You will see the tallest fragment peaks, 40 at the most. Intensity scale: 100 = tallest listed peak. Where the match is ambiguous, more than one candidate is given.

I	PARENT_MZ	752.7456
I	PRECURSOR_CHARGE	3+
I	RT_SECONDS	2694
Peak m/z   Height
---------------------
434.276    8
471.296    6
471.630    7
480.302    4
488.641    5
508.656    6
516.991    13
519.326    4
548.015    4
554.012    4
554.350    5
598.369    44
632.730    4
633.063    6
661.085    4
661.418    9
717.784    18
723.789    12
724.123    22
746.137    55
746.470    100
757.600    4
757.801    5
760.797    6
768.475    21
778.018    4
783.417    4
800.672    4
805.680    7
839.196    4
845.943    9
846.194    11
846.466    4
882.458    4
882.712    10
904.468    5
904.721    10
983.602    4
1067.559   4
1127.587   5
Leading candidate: FEQRAFPSYFSKGIPNVLR
Estimated confidence: tentative
Could also be: nothing close
Fragment assignments: 598.37 [y5], 768.48 [y7], 983.60 [y9]

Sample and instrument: Biological source: Mus musculus. Experimental condition: material: pancreas; extract: endogenous peptide extract. Protease treatment was omitted before the peptides were measured. Acquired on timsTOF HT.